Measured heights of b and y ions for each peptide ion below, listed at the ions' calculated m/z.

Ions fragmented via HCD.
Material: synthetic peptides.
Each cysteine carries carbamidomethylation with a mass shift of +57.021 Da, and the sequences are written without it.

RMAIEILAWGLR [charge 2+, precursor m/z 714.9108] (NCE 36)
175.12 100 y1
288.20 9 y2
601.31 30 b5
828.51 7 y7
898.52 10 b8
957.55 18 y8
1141.62 8 b10
1272.71 10 y11

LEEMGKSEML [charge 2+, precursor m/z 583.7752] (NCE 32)
132.10 38 y1
243.13 100 b2
263.14 19 y2
372.18 30 b3
479.22 6 y4
503.22 4 b4
607.31 12 y5
664.33 42 y6
688.33 5 b6
795.37 38 y7
904.41 20 b8
924.42 42 y8
1035.45 13 b9
1053.46 15 y9

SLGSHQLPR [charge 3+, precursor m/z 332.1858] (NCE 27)
175.12 48 y1
201.12 13 b2
272.17 42 y2
325.69 90 y5²⁺
369.21 19 y6²⁺
385.26 35 y3
397.72 100 y7²⁺
454.26 16 y8²⁺
513.31 81 y4
650.37 13 y5